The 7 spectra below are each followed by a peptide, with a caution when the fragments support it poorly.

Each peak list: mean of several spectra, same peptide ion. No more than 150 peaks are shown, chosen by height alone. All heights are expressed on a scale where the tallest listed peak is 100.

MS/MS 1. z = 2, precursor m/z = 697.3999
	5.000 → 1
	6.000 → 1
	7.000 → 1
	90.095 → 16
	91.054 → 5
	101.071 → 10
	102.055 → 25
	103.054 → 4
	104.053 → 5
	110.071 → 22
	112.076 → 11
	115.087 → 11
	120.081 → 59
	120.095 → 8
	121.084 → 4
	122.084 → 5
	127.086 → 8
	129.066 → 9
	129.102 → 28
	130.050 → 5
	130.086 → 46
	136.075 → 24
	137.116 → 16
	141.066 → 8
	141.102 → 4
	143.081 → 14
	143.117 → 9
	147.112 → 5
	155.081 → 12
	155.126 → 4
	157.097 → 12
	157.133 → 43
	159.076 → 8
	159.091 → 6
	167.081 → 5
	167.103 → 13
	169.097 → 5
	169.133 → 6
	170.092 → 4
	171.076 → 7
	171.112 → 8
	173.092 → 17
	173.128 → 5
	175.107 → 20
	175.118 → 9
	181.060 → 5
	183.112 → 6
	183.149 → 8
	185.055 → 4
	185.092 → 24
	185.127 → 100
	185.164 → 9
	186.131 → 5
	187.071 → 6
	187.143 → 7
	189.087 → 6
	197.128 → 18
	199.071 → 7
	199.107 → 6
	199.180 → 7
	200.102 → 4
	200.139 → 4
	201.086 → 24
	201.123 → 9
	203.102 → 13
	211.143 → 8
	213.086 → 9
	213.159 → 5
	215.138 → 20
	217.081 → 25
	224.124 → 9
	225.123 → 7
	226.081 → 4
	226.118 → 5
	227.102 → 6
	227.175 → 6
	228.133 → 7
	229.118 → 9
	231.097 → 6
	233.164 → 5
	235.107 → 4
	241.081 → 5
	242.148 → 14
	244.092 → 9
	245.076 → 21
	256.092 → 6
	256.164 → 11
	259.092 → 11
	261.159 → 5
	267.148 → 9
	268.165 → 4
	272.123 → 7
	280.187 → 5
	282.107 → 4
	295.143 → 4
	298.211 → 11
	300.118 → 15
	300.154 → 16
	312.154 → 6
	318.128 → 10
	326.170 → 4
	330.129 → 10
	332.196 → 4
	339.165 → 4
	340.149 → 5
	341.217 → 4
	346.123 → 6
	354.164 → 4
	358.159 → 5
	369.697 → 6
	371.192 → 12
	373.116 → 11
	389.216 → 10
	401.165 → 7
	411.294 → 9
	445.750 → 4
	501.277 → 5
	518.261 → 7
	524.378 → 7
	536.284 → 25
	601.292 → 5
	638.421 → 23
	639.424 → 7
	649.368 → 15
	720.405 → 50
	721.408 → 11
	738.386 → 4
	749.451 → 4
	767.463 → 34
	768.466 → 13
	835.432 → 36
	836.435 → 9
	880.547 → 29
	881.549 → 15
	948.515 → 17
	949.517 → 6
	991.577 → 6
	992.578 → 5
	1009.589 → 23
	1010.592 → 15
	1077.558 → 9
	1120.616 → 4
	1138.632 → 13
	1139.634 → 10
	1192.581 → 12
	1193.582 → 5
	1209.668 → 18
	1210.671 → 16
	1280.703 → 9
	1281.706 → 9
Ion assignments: 102.055: imm E | 157.133: a2 | 185.127: b2 | 186.131: b2 isotope | 256.164: b3 | 272.123: internal-AAE | 298.211: y2 | 330.129: internal-AEE | 341.217: internal-NLL | 401.165: internal-AAEE | 411.294: y3 | 524.378: y4 | 638.421: y5 | 639.424: y5 isotope | 749.451: y6-H2O | 767.463: y6 | 768.466: y6 isotope | 880.547: y7 | 881.549: y7 isotope | 991.577: y8-H2O | 992.578: y8-H2O isotope | 1009.589: y8 | 1010.592: y8 isotope | 1120.616: y9-H2O | 1138.632: y9 | 1139.634: y9 isotope | 1209.668: b11 | 1210.671: b11 isotope | 1280.703: y11 | 1281.706: y11 isotope
Matches:
#1 IAAEEIENLLLR[Label:13C(6)15N(4)] (confidence 0.99)
Modifications: a heavy SILAC label on R12
Residues the ladder does not order: none

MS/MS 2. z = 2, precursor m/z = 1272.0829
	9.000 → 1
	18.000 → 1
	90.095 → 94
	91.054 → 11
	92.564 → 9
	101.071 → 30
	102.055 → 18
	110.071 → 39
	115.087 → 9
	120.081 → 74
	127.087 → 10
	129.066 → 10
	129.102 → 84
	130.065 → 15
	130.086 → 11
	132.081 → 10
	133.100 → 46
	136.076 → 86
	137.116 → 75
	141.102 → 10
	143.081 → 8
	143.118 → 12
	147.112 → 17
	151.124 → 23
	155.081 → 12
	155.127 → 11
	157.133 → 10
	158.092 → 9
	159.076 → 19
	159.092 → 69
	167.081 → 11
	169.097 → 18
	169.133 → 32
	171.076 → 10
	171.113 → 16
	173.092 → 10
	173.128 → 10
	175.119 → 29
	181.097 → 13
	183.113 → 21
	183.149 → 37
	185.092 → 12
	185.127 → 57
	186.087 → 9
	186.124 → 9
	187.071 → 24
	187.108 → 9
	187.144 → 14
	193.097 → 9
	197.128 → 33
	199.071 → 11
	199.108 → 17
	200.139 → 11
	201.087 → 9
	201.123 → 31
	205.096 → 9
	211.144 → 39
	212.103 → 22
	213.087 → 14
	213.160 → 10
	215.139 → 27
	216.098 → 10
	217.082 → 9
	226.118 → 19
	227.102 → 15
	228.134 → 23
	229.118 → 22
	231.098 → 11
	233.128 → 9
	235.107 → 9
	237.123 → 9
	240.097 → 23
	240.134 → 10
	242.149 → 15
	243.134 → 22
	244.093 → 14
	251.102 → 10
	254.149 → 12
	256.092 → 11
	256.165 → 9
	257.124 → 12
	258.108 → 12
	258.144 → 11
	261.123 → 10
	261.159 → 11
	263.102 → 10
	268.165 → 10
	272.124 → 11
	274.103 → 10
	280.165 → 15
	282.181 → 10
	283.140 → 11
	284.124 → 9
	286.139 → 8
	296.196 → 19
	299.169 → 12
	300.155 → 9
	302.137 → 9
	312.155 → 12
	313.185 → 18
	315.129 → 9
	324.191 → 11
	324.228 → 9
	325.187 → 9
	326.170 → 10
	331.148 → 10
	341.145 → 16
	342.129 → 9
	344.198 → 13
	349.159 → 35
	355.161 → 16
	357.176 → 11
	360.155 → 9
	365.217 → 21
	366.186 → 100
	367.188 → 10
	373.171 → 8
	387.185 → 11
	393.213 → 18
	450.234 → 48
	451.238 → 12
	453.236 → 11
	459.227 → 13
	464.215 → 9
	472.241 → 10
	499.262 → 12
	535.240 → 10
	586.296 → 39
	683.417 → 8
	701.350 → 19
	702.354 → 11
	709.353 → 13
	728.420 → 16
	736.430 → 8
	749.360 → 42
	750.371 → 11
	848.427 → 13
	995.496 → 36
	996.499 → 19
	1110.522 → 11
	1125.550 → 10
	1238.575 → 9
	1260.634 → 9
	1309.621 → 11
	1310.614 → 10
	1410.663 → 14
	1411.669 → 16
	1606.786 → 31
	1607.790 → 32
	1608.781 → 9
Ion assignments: 101.071: imm Q | 120.081: imm F | 136.076: imm Y | 159.076: a2 | 159.092: imm W | 187.071: b2 | 341.145: b3-NH3 | 749.360: b14-H2O++ | 1125.550: y8-H2O
Matches:
#1 DAK[Carbamyl]WSDGTPVTAQDFVYSWQR[Carbamyl] (confidence 0.60)
#2 another sequence or form (confidence 0.40)

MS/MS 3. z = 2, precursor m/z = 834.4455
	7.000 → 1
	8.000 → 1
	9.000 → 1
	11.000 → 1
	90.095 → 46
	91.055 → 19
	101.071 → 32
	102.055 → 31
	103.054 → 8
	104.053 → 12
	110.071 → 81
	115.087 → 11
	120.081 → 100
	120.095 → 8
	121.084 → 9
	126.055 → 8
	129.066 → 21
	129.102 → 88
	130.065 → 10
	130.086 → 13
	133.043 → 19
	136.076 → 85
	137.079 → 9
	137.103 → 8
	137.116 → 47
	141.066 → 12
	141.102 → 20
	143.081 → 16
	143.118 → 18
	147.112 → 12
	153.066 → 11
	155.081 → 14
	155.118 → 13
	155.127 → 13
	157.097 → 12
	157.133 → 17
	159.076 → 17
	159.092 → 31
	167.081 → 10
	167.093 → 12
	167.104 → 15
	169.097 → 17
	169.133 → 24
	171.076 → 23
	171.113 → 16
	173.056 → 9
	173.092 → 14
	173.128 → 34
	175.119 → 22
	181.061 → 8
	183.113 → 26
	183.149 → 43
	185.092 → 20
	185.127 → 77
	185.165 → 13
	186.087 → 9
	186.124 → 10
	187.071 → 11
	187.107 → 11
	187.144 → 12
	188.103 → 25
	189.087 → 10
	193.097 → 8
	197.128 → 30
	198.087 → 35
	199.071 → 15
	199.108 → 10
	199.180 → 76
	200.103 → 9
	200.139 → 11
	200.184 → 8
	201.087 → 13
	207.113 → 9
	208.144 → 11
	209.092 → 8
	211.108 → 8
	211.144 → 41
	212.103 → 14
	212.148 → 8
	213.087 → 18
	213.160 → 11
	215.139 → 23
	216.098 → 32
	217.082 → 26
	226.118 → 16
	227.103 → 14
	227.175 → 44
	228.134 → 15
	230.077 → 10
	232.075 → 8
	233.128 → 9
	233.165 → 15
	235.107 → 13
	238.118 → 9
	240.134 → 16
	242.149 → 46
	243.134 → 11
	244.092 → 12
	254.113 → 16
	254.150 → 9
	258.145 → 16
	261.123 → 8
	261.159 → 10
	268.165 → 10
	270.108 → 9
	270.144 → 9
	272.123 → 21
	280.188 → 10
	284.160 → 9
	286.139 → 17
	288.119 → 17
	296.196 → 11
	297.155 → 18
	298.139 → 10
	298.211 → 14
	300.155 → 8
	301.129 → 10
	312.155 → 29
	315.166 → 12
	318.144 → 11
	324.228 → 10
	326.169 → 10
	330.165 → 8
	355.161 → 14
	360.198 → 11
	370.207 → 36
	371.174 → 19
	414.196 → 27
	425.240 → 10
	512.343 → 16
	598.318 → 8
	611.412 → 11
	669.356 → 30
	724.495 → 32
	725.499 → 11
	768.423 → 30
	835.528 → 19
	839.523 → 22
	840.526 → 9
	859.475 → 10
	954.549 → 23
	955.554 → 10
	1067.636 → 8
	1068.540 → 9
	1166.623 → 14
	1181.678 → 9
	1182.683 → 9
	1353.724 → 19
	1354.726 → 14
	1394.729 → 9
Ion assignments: 185.127: y1 | 188.103: a2 | 198.087: b2-H2O | 199.071: b2-NH3 | 216.098: b2 | 297.155: b3-H2O | 298.139: b3-NH3 | 298.211: y2 | 315.166: b3 | 355.161: b4-NH3 | 512.343: y4 | 611.412: y5 | 724.495: y6 | 725.499: y6 isotope | 768.423: y14-H2O++ | 839.523: y7 | 840.526: y7 isotope | 954.549: y8 | 955.554: y8 isotope | 1067.636: y9 | 1181.678: y10 | 1182.683: y10 isotope | 1353.724: y12 | 1354.726: y12 isotope
Matches:
#1 NTVGDNLDDLVTILR[Label:13C(6)15N(4)] (confidence 0.99)
Modifications: a heavy SILAC label on R15
Residues the ladder does not order: N1-T2, G4-D5, T12-I13

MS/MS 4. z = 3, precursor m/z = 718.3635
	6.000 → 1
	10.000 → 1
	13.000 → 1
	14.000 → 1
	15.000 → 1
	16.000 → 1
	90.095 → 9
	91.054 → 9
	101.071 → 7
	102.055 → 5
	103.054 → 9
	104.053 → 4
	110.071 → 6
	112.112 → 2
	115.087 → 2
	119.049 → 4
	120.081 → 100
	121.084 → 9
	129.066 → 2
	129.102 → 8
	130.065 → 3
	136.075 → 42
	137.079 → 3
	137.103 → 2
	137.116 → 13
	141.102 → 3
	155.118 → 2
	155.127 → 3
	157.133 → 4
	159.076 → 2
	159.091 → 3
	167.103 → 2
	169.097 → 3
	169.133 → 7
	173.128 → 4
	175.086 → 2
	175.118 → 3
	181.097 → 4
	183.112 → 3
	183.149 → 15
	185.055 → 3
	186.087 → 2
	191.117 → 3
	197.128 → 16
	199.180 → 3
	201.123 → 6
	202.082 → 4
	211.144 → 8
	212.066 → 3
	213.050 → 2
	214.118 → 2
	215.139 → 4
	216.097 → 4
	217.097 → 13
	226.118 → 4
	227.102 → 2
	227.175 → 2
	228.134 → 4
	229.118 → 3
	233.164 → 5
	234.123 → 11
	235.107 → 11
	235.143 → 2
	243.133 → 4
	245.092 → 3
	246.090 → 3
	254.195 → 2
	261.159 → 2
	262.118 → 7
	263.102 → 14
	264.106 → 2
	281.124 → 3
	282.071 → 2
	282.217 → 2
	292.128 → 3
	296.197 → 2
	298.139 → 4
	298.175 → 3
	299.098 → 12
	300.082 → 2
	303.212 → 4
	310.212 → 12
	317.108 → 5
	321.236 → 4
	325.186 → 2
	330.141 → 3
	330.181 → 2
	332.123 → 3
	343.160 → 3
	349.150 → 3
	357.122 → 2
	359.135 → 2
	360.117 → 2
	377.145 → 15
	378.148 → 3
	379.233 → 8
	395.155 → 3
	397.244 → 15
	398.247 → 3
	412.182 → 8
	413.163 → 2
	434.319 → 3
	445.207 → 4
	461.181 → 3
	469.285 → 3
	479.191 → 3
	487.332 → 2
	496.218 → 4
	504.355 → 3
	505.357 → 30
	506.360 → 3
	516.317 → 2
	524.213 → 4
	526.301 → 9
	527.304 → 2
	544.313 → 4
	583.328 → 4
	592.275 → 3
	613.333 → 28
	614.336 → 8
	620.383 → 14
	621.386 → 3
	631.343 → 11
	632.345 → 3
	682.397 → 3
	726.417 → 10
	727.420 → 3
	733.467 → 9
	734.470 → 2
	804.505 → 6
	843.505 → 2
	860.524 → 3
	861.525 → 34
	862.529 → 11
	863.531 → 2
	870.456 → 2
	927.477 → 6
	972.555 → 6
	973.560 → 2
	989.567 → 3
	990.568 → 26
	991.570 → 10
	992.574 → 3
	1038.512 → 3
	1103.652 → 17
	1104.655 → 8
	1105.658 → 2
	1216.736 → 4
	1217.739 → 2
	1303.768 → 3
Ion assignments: 102.055: imm E | 120.081: imm F | 121.084: imm F isotope | 159.076: y1-NH3 | 201.123: y3-NH3++ | 234.123: a2 | 245.092: b2-NH3 | 262.118: b2 | 349.150: a3 | 359.135: b3-H2O | 360.117: b3-NH3 | 377.145: b3 | 378.148: b3 isotope | 496.218: a4 | 524.213: b4 | 544.313: y10++
Matches:
#1 FNN[Deamidated]FINDSLLEGAIDALK[Deamidated]R[Deamidated] (confidence 0.25)
#2 FN[Deamidated]NFINDSLLEGAIDALK[Deamidated]R[Deamidated] (confidence 0.10)
#3 FNN[Deamidated]FIN[Deamidated]DSLLEGAIDALK[Deamidated]R (confidence 0.10)
#4 FN[Deamidated]NFIN[Deamidated]DSLLEGAIDALK[Deamidated]R (confidence 0.10)
#5 another sequence or form (confidence 0.45)

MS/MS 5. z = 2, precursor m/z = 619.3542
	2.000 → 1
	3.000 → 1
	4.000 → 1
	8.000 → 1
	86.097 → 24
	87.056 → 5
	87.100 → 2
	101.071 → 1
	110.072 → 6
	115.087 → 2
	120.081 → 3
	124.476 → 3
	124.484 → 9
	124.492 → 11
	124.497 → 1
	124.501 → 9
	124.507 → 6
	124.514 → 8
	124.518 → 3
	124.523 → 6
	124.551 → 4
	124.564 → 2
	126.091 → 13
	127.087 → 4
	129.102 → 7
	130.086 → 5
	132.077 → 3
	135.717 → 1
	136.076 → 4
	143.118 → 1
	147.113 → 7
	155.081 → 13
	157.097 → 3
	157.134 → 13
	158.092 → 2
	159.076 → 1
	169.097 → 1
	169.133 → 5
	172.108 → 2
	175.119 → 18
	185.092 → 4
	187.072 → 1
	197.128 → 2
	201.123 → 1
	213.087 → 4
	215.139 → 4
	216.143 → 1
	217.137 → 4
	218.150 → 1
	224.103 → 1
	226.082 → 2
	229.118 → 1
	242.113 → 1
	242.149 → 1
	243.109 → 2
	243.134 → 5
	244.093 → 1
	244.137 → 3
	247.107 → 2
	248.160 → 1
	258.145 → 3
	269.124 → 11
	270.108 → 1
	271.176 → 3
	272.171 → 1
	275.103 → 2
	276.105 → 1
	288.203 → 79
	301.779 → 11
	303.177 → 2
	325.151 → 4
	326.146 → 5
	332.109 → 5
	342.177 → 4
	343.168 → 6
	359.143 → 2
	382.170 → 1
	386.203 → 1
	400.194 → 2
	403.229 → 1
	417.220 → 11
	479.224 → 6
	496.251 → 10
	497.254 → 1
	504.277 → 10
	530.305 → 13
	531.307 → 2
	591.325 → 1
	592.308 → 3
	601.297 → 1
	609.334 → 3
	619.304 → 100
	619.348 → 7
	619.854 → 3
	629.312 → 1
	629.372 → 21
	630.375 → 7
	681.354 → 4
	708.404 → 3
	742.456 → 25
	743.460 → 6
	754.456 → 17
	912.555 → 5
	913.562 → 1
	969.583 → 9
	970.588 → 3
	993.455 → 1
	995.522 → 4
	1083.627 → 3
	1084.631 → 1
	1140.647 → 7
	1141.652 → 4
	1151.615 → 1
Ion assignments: 86.097: imm L/I | 87.056: imm N | 87.100: imm L/I isotope | 101.071: imm Q | 126.091: imm K(ac)-NH3 | 127.087: a2 | 143.118: imm K(ac) | 155.081: b2 | 158.092: y1-NH3 | 175.119: y1 | 269.124: b3 | 303.177: y2 | 326.146: b4 | 342.177: internal-NGK[Acetyl] | 400.194: y3-NH3 | 417.220: y3 | 479.224: b5-NH3 | 496.251: b5 | 497.254: b5 isotope | 530.305: y4 | 531.307: y4 isotope | 591.325: b6-H2O | 592.308: b6-NH3 | 609.334: b6 | 619.348: precursor++ | 619.854: precursor++ isotope | 629.372: y5 | 630.375: y5 isotope | 708.404: b7 | 742.456: y6 | 743.460: y6 isotope | 912.555: y7 | 913.562: y7 isotope | 969.583: y8 | 970.588: y8 isotope | 1083.627: y9 | 1084.631: y9 isotope | 1140.647: y10 | 1141.652: y10 isotope
Matches:
#1 PGNGK[Acetyl]IVINQR (confidence 0.99)
Modifications: acetylation on K5
Residues the ladder does not order: none

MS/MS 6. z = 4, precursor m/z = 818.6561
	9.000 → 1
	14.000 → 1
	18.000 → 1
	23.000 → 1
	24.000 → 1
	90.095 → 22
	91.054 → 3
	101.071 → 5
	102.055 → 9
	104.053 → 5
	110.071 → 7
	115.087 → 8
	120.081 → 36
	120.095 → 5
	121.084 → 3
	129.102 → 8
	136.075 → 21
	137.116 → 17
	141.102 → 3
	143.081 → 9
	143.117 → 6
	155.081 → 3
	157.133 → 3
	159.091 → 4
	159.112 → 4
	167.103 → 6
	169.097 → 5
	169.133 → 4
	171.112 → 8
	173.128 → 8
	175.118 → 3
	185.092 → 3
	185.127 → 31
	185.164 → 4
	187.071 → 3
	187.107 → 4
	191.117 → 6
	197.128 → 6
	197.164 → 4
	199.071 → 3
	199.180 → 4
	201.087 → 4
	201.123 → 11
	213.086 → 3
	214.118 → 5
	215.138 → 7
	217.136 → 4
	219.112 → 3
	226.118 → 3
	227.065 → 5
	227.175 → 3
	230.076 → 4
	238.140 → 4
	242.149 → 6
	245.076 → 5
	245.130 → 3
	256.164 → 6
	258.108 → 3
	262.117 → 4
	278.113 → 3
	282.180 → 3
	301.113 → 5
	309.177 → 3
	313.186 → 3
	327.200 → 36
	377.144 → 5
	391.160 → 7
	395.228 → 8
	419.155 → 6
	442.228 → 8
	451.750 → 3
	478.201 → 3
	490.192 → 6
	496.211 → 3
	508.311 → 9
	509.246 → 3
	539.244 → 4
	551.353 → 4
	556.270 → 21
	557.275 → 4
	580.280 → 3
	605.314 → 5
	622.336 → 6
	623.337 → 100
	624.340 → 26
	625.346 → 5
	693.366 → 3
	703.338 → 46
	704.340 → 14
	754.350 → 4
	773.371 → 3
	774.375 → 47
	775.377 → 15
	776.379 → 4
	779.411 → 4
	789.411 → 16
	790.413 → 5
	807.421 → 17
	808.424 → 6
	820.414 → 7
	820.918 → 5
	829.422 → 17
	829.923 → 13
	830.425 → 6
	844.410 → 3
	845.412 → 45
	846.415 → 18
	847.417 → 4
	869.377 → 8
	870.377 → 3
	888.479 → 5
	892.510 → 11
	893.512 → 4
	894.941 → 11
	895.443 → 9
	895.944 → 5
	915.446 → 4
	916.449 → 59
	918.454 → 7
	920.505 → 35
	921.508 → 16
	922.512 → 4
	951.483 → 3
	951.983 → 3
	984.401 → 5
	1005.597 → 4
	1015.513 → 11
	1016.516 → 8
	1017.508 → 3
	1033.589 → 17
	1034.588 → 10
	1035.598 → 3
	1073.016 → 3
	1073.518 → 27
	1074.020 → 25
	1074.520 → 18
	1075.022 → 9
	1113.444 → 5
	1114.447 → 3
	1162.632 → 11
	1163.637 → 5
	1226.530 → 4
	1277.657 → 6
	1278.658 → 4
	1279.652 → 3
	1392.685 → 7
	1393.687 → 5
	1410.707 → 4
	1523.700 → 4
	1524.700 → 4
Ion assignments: 102.055: imm E | 104.053: imm M | 120.081: b2-NH3++ | 185.127: y1 | 214.118: internal-AAA | 242.149: internal-VAA | 256.164: y2 | 258.108: internal-DAA | 301.113: internal-NDA | 313.186: internal-VAAA | 327.200: y3 | 377.144: internal-FND | 442.228: y4 | 539.244: y5-NH3 | 556.270: y5 | 557.275: y5 isotope | 703.338: y6 | 704.340: y6 isotope | 774.375: y7 | 775.377: y7 isotope | 776.379: y7 2nd isotope | 820.414: b14++ | 820.918: b14++ isotope | 845.412: y8 | 846.415: y8 isotope | 847.417: y8 2nd isotope | 916.449: y9 | 1015.513: y10 | 1016.516: y10 isotope | 1017.508: y10 2nd isotope
Matches:
#1 RVEIDPSLLEDDKEM[Oxidation]LEDLVAAAFNDAAR[Label:13C(6)15N(4)] (confidence 0.90)
Modifications: oxidation on M15 and a heavy SILAC label on R29
Residues the ladder does not order: R1-E14, M15-L19

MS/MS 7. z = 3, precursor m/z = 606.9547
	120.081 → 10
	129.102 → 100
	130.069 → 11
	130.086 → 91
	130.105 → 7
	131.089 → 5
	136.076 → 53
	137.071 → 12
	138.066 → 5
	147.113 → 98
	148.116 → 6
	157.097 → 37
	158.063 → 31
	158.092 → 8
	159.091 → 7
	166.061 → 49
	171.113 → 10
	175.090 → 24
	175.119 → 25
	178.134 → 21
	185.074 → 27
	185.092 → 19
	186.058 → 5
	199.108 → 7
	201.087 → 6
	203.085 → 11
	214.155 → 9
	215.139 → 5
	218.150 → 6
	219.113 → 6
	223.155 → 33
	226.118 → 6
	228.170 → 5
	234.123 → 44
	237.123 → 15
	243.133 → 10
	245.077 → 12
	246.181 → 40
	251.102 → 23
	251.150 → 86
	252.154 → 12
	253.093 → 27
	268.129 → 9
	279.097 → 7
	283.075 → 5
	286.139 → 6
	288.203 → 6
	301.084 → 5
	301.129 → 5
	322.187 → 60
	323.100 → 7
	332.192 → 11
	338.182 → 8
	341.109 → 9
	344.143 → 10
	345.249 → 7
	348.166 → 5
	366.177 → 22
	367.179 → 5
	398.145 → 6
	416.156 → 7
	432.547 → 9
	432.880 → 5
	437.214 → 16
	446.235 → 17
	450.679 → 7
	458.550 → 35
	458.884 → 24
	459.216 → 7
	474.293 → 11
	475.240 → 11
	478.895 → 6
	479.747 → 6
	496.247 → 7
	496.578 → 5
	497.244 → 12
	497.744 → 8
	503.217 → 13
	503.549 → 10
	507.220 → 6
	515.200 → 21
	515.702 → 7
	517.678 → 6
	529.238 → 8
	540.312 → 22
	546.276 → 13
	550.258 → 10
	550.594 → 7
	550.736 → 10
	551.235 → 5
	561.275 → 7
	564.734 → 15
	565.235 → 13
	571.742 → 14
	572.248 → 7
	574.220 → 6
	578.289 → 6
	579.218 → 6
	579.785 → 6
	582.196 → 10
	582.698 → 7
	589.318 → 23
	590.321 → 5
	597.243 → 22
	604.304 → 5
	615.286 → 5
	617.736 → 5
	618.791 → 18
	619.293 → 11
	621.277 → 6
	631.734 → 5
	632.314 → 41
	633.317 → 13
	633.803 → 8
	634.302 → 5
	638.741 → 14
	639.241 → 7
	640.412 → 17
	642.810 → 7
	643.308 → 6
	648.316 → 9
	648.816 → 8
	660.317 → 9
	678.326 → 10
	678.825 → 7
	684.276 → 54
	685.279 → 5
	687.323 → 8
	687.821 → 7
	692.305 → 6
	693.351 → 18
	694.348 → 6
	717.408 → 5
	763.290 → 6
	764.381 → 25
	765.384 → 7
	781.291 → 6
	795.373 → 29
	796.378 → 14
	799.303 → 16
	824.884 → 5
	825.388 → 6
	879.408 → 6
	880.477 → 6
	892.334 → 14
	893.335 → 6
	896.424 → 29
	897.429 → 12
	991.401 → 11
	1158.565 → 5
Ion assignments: 129.102: y1-H2O | 130.086: y1-NH3 | 130.105: y1-H2O isotope | 131.089: y1-NH3 isotope | 136.076: imm Y | 147.113: y1 | 148.116: y1 isotope | 175.090: a2 | 185.074: b2-H2O | 203.085: b2 | 228.170: y2-H2O | 246.181: y2 | 344.143: internal-DEV | 345.249: y3 | 459.216: internal-KLH[Phospho] | 474.293: y4 | 579.785: y9++ | 589.318: y5 | 590.321: y5 isotope | 717.408: y6 | 880.477: y7 | 1158.565: y9
Matches:
#1 MAKLH[Phospho]DYYKDEVVK (confidence 0.99)
Modifications: phosphorylation on H5
Residues the ladder does not order: M1-A2, K3-H5, D6-Y7

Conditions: The sample derives from Escherichia coli. The method of fragmentation was HCD.